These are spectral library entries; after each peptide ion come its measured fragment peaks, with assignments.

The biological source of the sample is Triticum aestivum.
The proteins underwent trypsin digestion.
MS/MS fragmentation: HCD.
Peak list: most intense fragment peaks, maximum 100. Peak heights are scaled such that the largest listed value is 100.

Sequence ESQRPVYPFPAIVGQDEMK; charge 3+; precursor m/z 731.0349
110.07 [56]
115.09 [12]
120.08 [49] immonium F
129.10 [81] y1-18
130.09 [14] y1-17
136.08 [93] immonium Y
141.10 [34] internal PA-28
143.12 [8]
147.11 [27] y1
157.13 [18] internal AI-28
159.09 [14]
169.10 [66] internal PA
169.13 [16] internal PV-28
171.11 [8]
175.12 [31]
181.06 [10]
183.15 [14]
185.13 [13] internal AI
185.17 [11]
191.08 [18]
197.13 [18] internal PV
199.11 [6]
200.14 [7]
201.12 [12]
215.14 [7]
217.13 [31] internal PF-28
228.13 [6]
231.11 [7]
234.15 [8]
245.13 [14] internal PF
248.14 [11]
278.16 [13] y2
282.18 [28] internal PAI
300.16 [7]
303.70 [7]
322.16 [15]
326.19 [10]
330.15 [8]
350.15 [21]
397.71 [6]
416.72 [10]
430.72 [11] b7^2
468.24 [8]
479.25 [27] b8^2
501.24 [13] b4
502.75 [12]
503.25 [13]
511.76 [7]
521.29 [7]
522.22 [13] y4
544.28 [18] y10^2
552.78 [7] b9^2
601.29 [7]
618.35 [9]
625.32 [8]
640.82 [10]
650.28 [7] y5
669.37 [7] a6
673.41 [12]
679.36 [15] b6-18
681.37 [9]
682.36 [6]
697.37 [25] b6
707.30 [70] y6
709.32 [7]
722.39 [15]
758.91 [13]
759.41 [17]
780.89 [8]
806.37 [64] y7
810.40 [8]
820.44 [8]
832.44 [33] a7
842.41 [18] b7-18
860.43 [100] b7
878.45 [12]
889.47 [7]
915.54 [14]
919.46 [32] y8
921.45 [8]
925.43 [7]
941.45 [7]
990.49 [29] y9
999.45 [16]
1004.50 [9]
1022.49 [11]
1044.58 [12]
1054.52 [7]
1076.56 [58] a9
1086.54 [7] b9-18
1087.55 [72] y10
1093.58 [8]
1104.55 [70] b9
1112.54 [12]
1115.59 [12]
1121.57 [7]
1186.65 [19]
1244.64 [7] a11
1272.64 [15] b11
1280.62 [14]
How sure: high

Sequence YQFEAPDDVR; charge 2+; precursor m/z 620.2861
110.07 [4]
120.08 [100] immonium F
127.09 [2]
129.07 [1]
129.10 [7]
130.09 [4]
132.08 [1]
136.08 [13] immonium Y
141.07 [1]
141.10 [2]
143.12 [1]
147.11 [7]
155.08 [1]
158.09 [1] y1-17
159.09 [1]
169.10 [1]
173.06 [1]
175.12 [5] y1
181.10 [4]
185.09 [1]
186.09 [3]
186.12 [10]
191.12 [3]
197.09 [1]
200.10 [2]
214.12 [5]
219.11 [3]
225.76 [1]
225.79 [1]
226.08 [1]
230.15 [1]
242.08 [1]
242.15 [2]
243.11 [4]
248.16 [7]
249.16 [2]
267.15 [45]
274.19 [6] y2
275.10 [1] b2-17
283.14 [1]
292.13 [3] b2
295.14 [19]
295.19 [1]
297.12 [3]
313.19 [4]
314.15 [6]
314.19 [1]
319.20 [8]
333.16 [2]
340.16 [1]
366.18 [2]
368.16 [2]
384.23 [2]
385.18 [4]
389.22 [1] y3
424.22 [1]
427.23 [2]
429.25 [3]
430.23 [5]
447.26 [9]
474.27 [1]
485.27 [1]
498.27 [2]
555.29 [1]
560.34 [9]
567.28 [1]
601.30 [2] y5
608.29 [1]
609.30 [2]
626.33 [2]
631.38 [11]
672.33 [2] y6
680.35 [2]
684.41 [8]
697.38 [1]
734.39 [1]
741.42 [1]
742.42 [4]
743.41 [2]
759.44 [4]
781.41 [2]
785.45 [1]
801.37 [2] y7
839.43 [1]
856.46 [2]
863.44 [2]
872.48 [2]
873.48 [10]
910.46 [2]
926.51 [1]
927.49 [4]
944.52 [17]
948.44 [6] y8
955.49 [1]
964.49 [3]
969.54 [5]
981.49 [1]
1026.56 [11]
1091.59 [2]
How sure: high

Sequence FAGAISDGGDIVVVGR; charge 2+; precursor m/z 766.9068
110.07 [18]
120.08 [78] immonium F
129.10 [44]
130.09 [9]
136.08 [19]
143.12 [13]
147.11 [15]
155.08 [5]
157.10 [17]
157.13 [5]
169.10 [4]
171.11 [11]
175.12 [14] y1
183.15 [4]
187.11 [14]
191.12 [16] a2
197.13 [4]
200.10 [10] internal AGA
201.12 [7] internal IS
211.15 [5]
215.10 [12]
219.11 [23] b2
219.15 [6]
225.78 [5]
226.12 [5]
227.10 [4]
229.12 [13] internal DI
230.15 [10]
232.14 [15] y2
233.13 [8]
242.15 [7] internal GAI
245.08 [9]
245.13 [4]
247.14 [6]
249.12 [9]
261.12 [9]
268.17 [4]
270.18 [6]
276.14 [70] b3
277.12 [9]
285.19 [6]
286.14 [30] internal GDI
294.15 [13]
313.19 [6] internal AGAI
319.18 [26] a4
331.21 [9] y3
339.20 [7]
344.16 [5]
347.17 [34] b4
357.22 [11]
362.17 [4]
371.19 [5]
374.12 [4]
385.21 [28]
392.15 [18]
405.18 [4]
408.16 [10]
415.24 [5]
430.29 [11]
432.27 [8]
456.28 [6]
468.24 [5]
494.23 [5]
521.19 [5]
529.35 [8] y5
536.25 [10]
545.22 [5]
584.82 [4] y12-18^2
616.82 [17]
642.43 [18] y6
644.30 [5]
648.82 [6]
649.33 [9]
672.34 [6]
697.39 [30]
703.35 [21]
743.37 [6]
757.46 [4] y7
761.39 [38]
814.47 [7]
825.48 [8]
871.51 [43] y9
877.42 [7]
889.49 [8]
908.52 [5]
908.92 [4]
972.53 [8]
986.53 [30] y10
1013.57 [5]
1073.56 [100] y11
1135.58 [5]
1168.63 [14] y12-18
1169.62 [8] y12-17
1186.65 [34] y12
1232.64 [19]
1257.68 [4] y13
1296.63 [9]
1297.65 [7]
1314.72 [11] y14
1315.69 [9]
How sure: high

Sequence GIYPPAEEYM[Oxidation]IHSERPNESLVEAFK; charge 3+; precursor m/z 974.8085
110.07 [11] immonium H
120.08 [15] immonium F
129.10 [23] y1-18
130.09 [10] y1-17
136.08 [100] immonium Y
141.10 [3] internal PA-28
143.12 [16] a2
147.11 [20] y1
167.12 [3] internal PP-28
169.10 [4] internal PA
169.13 [3]
171.11 [8] b2
175.12 [7]
195.11 [4] internal PP
225.78 [5]
233.13 [9] internal YP-28
244.17 [6]
261.13 [5] internal YP
266.15 [4] internal PPA
289.16 [4]
294.18 [13] y2
316.17 [4] b3-18
334.18 [7] b3
365.22 [11] y3
395.20 [6] internal PPAE
427.18 [4] internal PAEE
494.26 [9] y4
524.23 [5] internal PPAEE
593.33 [4] y5
660.31 [3]
666.31 [3]
666.65 [4]
742.34 [8]
753.38 [4] y13^2
769.37 [3]
810.07 [7]
821.92 [7] y14^2
831.40 [10]
831.73 [18]
842.42 [39]
857.75 [5]
863.75 [46] y22^3
878.45 [4] y15^2
898.40 [3]
911.46 [3]
918.44 [4]
951.44 [3]
951.97 [3] y16^2
958.46 [3]
966.96 [5]
968.47 [3]
985.44 [3]
998.97 [5]
999.46 [7]
1002.00 [4]
1016.49 [5]
1032.49 [4]
1033.50 [5] y17^2
1048.49 [5]
1064.49 [7]
1066.03 [3] y18-64^2
1066.53 [5] y18-64^2 M+1
1081.02 [4]
1081.51 [8]
1098.04 [5] y18^2
1100.02 [6]
1100.51 [3] b19-17^2
1113.02 [6]
1116.54 [8] y10-17
1130.56 [4]
1133.58 [3] y10
1134.56 [3]
1139.51 [3]
1148.54 [6]
1149.03 [10]
1154.54 [3]
1163.54 [4]
1166.07 [3] y20-64^2
1166.55 [6]
1173.54 [3]
1190.07 [5]
1193.56 [3]
1198.06 [5] y20^2
1206.09 [4] b21-18^2
1206.58 [3] b21-17^2
1214.59 [21] y21-64^2
1222.07 [5]
1237.59 [4] y21-18^2
1246.60 [19] y21^2
1254.61 [4]
1263.13 [17] y22-64^2
1263.61 [19]
1279.63 [3]
1286.60 [4] y22-17^2
1289.68 [3] y11
1295.12 [19] y22^2
1296.11 [13]
1505.78 [5] y13
1642.82 [3] y14
2969.41 [4]
How sure: high